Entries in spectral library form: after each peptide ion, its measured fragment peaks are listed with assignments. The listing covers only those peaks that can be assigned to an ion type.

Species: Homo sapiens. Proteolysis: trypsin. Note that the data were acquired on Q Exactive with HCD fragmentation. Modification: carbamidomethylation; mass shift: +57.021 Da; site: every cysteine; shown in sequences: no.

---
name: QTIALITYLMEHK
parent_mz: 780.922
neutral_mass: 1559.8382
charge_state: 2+
m_z: [110.071,129.102,136.075,147.112,187.143,199.180,202.118,212.102,215.138,227.175,230.113,266.160,284.171,325.186,326.170,343.197,396.222,397.207,414.233,771.920,772.416,820.404,921.446,1034.529,1147.611,1218.653,1331.739]
abundance: [0.86,0.26,0.30,0.19,0.13,0.33,0.15,0.53,0.14,0.16,0.42,0.20,0.37,0.24,0.22,0.14,0.22,0.35,0.15,0.58,1.00,0.18,0.49,0.39,0.23,0.30,0.15]
annotation: ["Imm-H","y1-18","Imm-Y","y1","internal TI-28","internal LI-28","a2","b2-18","internal TI","internal LI","b2","y2-18","y2","b3-18","b3-17","b3","b4-18","b4-17","b4","p-18(2+)","p-17(2+)","y6","y7","y8","y9","y10","y11"]
Est. probability: 99%